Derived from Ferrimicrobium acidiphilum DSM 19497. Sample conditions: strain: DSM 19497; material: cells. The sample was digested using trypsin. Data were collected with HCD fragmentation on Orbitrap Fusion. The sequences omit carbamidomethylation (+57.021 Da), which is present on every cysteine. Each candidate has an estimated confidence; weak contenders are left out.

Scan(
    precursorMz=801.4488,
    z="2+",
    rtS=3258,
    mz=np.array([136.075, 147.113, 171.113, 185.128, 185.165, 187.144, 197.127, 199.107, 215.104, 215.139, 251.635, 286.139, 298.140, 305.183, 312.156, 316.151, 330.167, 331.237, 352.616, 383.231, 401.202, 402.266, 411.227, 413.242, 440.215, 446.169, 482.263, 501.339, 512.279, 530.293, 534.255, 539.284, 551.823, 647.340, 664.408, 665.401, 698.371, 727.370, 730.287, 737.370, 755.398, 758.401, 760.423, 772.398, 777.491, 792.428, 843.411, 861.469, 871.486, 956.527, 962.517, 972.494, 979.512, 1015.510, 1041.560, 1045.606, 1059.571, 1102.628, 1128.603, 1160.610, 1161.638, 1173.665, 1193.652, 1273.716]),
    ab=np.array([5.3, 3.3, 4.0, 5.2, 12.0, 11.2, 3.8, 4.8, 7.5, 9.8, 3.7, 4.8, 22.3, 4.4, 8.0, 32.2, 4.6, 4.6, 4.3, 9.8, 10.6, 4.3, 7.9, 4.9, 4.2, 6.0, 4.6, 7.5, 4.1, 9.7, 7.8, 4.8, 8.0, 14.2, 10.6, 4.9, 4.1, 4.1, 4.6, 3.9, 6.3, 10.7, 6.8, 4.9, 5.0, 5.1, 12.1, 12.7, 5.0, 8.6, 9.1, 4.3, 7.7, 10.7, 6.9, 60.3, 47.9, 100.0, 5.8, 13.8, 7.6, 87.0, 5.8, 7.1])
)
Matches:
  VDTIAGPGNLYVALAK [very high]
PTMs: none
Theoretical neutral mass: 1600.8825 Da
Protein: Histidinol dehydrogenase (hisD, A0A0D8FRQ7)
Protein positions: 214-229
Species: Ferrimicrobium acidiphilum
Fragment assignments:
147.113	y1
331.237	y3
402.266	y4
501.339	y5
664.408	y6
777.491	y7
1045.606	y10
1102.628	y11
551.823	y11^2
1173.665	y12
215.104	b2
316.151	b3
298.140	b3-18
411.227	b4-18
482.263	b5-18
539.284	b6-18
792.428	prec-18^2
171.113	int(VA)
187.144	int(TI-28)
197.127	int(TI-18)
215.139	int(TI)
312.156	int(DTI-18)
330.167	int(DTI)
401.202	int(DTIA)
136.075	Imm-Y
Probable co-eluting peptide: LATSSAALQDGLLTPTTIINDTGK, 3+, precursor 801.10. Ions: b2 185.128, y3 305.183, y5 534.255, y6 647.340, y7 760.423, y8 861.469, y9 962.517, b11 1015.510, y10 1059.571